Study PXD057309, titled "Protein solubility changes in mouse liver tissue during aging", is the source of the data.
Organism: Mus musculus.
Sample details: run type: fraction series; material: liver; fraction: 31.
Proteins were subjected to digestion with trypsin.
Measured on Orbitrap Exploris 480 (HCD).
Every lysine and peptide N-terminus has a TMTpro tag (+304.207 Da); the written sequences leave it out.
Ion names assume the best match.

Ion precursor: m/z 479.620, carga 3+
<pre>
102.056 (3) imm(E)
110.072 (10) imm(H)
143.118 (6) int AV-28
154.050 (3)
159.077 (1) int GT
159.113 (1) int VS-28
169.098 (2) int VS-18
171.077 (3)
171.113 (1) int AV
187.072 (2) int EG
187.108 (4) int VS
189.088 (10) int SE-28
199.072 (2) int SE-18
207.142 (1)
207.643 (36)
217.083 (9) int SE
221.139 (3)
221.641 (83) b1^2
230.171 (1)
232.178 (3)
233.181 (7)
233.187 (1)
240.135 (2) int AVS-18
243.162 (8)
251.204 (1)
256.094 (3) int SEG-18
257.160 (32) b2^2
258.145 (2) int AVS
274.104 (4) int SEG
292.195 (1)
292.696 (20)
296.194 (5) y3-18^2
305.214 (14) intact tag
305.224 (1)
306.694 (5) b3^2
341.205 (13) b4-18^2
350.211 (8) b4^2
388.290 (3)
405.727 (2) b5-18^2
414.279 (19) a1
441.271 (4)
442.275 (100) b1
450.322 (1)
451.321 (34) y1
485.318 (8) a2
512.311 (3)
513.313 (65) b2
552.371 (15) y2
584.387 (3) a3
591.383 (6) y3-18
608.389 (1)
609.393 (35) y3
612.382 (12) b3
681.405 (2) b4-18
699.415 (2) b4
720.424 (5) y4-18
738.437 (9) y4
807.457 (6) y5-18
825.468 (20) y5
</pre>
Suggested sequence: HAVSEGTK (99%)
Molecular formula: C50[13C]14H107N13[15N]4O19 | Calculated mass: 1435.8280 Da | Explained intensity: 85% | Bond coverage: 7 of 7 | Order not fixed by the main ion series: none